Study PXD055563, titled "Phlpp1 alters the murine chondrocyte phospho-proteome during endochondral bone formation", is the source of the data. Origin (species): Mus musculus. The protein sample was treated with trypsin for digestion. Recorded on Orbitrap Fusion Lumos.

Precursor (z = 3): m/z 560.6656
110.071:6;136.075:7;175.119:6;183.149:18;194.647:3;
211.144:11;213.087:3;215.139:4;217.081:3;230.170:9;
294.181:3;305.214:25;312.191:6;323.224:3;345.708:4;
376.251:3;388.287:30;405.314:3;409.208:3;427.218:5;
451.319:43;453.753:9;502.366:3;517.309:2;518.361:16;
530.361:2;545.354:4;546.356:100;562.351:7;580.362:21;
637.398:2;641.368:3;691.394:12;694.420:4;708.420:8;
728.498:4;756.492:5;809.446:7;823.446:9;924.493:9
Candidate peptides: {"(ac)-AK(tmtpro)PLTDQEK(tmtpro)": 0.99}
Formula: C62[13C]14H128N14[15N]4O23 | Calculated monoisotopic mass: 1678.9751 Da | Matched intensity: 75% | Backbone bonds with an ion: 6 of 8 | Protein: Glycogen phosphorylase, liver form (Pygl, Q9ET01) | Neutral mass: 1678.975 Da
Peak labels: 451.319 y1, 580.362 y2, 708.420 y3, 823.446 y4, 924.493 y5, 546.356 b2, 756.492 b4, 562.351 y2-H2O, 691.394 y3-NH3, 345.708 y3-H2O++, 518.361 a2, 728.498 a4, 183.149 PL-CO internal, 211.144 PL internal, 215.139 LT internal, 217.081 TD internal, 294.181 PLT-H2O internal, 312.191 PLT internal, 427.218 PLTD internal, 502.366 K(tmtpro)P-CO internal, 530.361 K(tmtpro)P internal, 305.214 whole tag